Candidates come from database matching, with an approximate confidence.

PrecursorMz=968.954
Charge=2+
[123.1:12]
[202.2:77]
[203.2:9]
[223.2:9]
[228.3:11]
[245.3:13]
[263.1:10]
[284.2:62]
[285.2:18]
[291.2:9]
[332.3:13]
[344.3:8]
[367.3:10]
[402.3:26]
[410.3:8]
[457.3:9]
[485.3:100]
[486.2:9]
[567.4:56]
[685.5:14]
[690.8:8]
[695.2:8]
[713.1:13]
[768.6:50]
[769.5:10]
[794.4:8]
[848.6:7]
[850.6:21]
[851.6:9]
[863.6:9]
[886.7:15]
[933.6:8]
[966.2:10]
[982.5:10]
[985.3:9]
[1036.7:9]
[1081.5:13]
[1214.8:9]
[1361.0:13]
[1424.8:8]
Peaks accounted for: y3 +SGK = 291.2, y10 = 1081.5, y13 +PM(ox)V = 1424.8, y13++ = 713.1, y14++ +Y = 794.4, b2 +FD = 263.1, y4-H2O = 410.3, y6-NH3 = 695.2, b2-H2O = 245.3, b3-H2O = 332.3
Best match: FDSYPM(ox)VLGAQHFHSGK
Certainty: strong
Mods: oxidation on M6 | Elemental formula: C88H125N23O25S | Calculated mass: 1935.8938 Da | Bonds covered: 5 of 16 | Protein: E3 ubiquitin-protein ligase TRIM21 (TRIM21, P19474) | Protein positions: 325-341 | Taxon: Homo sapiens | Neutral mass: 1935.893 Da | Stretches of unproven order: F1-D2, P5-V7, L8-H14, S15-K17

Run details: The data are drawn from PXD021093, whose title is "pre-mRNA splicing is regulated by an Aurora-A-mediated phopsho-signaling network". Organism(s): Homo sapiens. Experimental condition: strain: U2OS; material: whole cell extract; treatment: paclitaxel (mitotic arrest); dose: 1 µg/ml; time: 18 h; extract: anti-GFP affinity purification, on-bead digest. Digestion protease: trypsin. Acquired on Orbitrap Fusion. Fragment m/z values are accurate only to about 0.5.